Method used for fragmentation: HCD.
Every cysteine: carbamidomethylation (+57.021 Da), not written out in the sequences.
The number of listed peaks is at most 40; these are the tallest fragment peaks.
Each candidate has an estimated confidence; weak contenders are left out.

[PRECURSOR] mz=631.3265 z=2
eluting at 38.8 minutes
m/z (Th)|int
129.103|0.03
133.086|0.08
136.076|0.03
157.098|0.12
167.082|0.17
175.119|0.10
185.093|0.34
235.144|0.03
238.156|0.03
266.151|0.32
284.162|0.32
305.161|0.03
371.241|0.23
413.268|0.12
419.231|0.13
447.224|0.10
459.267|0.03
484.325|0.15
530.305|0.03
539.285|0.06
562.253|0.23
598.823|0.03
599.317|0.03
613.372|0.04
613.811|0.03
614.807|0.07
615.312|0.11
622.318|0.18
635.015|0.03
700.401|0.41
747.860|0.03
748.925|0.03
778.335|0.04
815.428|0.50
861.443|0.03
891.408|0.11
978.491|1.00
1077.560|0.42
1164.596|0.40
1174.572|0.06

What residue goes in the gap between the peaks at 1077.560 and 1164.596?
Gap of 87.036 observed, consistent with residue mass 87.032 for serine (S).

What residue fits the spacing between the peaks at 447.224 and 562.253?
Observed difference: 115.029. Matching residue: aspartate (D). Residue mass: 115.027.

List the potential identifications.
#1 PSVYDSELPVR [firm, 99%]

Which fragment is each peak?
136.076 is immonium Y | 157.098 is a2 | 167.082 is b2-H2O | 175.119 is y1 | 185.093 is b2 | 266.151 is b3-H2O | 284.162 is b3 | 371.241 is y3 | 419.231 is a4 | 447.224 is b4 | 484.325 is y4 | 539.285 is y9++ | 562.253 is b5 | 613.372 is y5 | 622.318 is p-H2O++ | 700.401 is y6 | 778.335 is b7 | 815.428 is y7 | 891.408 is b8 | 978.491 is y8 | 1077.560 is y9 | 1164.596 is y10